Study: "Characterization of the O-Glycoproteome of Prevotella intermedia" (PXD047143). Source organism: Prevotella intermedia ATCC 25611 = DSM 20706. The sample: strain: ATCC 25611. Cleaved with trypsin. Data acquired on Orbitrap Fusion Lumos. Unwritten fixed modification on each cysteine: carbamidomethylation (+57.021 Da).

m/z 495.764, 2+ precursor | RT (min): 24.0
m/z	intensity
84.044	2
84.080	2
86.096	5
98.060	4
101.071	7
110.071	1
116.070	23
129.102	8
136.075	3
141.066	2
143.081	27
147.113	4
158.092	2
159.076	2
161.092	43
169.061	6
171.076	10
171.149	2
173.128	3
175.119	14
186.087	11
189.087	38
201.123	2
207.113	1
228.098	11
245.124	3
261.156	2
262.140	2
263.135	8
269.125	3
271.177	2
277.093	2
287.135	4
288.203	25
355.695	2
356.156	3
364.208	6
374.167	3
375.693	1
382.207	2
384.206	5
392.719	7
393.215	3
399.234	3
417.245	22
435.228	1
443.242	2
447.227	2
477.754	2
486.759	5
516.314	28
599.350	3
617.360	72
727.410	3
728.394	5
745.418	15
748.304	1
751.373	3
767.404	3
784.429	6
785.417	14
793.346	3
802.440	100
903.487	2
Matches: {"STGQTVELR": "near certain"}
Mods: none
Formula: C40H71N13O16
Theoretical neutral mass: 989.5142 Da
Intensity explained: 79%
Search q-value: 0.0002
Peptide ends: one end was not made by the enzyme
Annotated peaks:
* 84.044 = imm. E-H2O
* 86.096 = imm. L/I
* 101.071 = imm. Q
* 141.066 = int TG-H2O
* 158.092 = y1-NH3
* 159.076 = int TG
* 161.092 = a2
* 171.076 = b2-H2O
* 173.128 = int TV-CO
* 175.119 = y1
* 186.087 = int GQ
* 189.087 = b2
* 201.123 = int TV
* 228.098 = b3-H2O
* 269.125 = int TGQ-H2O
* 271.177 = y2-NH3
* 287.135 = int TGQ
* 288.203 = y2
* 356.156 = b4-H2O
* 364.208 = y6-H2O 2+
* 374.167 = b4
* 392.719 = y7-H2O 2+
* 399.234 = y3-H2O
* 417.245 = y3
* 443.242 = y8-H2O 2+
* 486.759 = p-H2O 2+
* 516.314 = y4
* 599.350 = y5-H2O
* 617.360 = y5
* 727.410 = y6-H2O
* 728.394 = y6-NH3
* 745.418 = y6
* 784.429 = y7-H2O
* 785.417 = y7-NH3
* 802.440 = y7
* 903.487 = y8